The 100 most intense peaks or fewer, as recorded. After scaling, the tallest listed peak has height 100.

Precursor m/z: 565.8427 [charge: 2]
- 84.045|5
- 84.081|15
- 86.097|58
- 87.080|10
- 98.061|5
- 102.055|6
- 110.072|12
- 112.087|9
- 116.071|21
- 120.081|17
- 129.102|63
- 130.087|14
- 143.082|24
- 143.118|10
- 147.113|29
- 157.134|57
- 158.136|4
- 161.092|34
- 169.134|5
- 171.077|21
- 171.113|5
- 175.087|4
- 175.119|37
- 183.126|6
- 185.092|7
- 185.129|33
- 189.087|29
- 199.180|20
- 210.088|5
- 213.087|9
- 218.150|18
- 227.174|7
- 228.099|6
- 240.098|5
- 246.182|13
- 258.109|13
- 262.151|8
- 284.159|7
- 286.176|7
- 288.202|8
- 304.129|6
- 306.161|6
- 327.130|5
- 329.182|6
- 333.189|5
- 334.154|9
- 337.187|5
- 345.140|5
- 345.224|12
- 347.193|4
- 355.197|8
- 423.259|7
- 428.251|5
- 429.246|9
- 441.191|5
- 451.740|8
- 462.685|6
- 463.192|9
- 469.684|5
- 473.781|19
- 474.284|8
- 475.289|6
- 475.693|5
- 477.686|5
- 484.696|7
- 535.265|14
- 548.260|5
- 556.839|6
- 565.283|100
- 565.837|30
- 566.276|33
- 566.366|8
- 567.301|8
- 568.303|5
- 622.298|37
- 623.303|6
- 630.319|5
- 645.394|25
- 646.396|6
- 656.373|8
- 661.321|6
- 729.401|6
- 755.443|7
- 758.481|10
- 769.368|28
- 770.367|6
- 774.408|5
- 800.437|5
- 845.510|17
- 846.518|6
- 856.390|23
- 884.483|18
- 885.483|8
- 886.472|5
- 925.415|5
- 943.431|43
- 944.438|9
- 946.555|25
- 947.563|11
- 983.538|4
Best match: ALTSLGLKEAK
How sure: almost certain, 99%
Also possible: none close
Mods: none; Formula: C50H91N13O16; Monoisotopic mass: 1129.6707 Da; Error: +0.2 ppm; Backbone bonds with an ion: 7 of 10; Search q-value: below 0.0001; Source protein: Large ribosomal subunit protein bL12 (rplL, Q0RRT2); Location: 84-94; Organism: Frankia alni; Residues the ladder does not order: A1-L2, G6-K8
Fragment matches: 129.102 (y1-H2O); 86.097 (imm L/I); 157.134 (a2); 185.129 (b2); 147.113 (y1); 645.394 (y6); 946.555 (y9); 473.781 (y9++); 218.150 (y2); 845.510 (y8); 84.081 (imm K-NH3); 130.087 (y1-NH3); 947.563 (y9 13C); 758.481 (y7); 474.284 (y9++ 13C); 355.197 (b4-H2O); 286.176 (b3); 423.259 (y8++); 556.839 (p-H2O++); 646.396 (y6 13C); 102.055 (imm E); 846.518 (y8 13C); 329.182 (y3-H2O); 84.045 (imm E-H2O); 428.251 (GLKE internal); 347.193 (y3); 158.136 (a2 13C)
Another precursor seems to contribute: STSSFSC(cam)LSR (2+, m/z 566.26): 175.119 (y1); 189.087 (b2); 262.151 (y2); 535.265 (y4); 622.298 (y5); 769.368 (y6); 943.431 (y8)

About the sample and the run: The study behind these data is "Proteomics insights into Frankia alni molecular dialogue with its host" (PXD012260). This sample is of Frankia alni ACN14a origin. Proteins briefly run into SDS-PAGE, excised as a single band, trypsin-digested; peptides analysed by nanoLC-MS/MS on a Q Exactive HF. Conditions of this sample: strain: ACN14a. The proteins were cleaved with trypsin.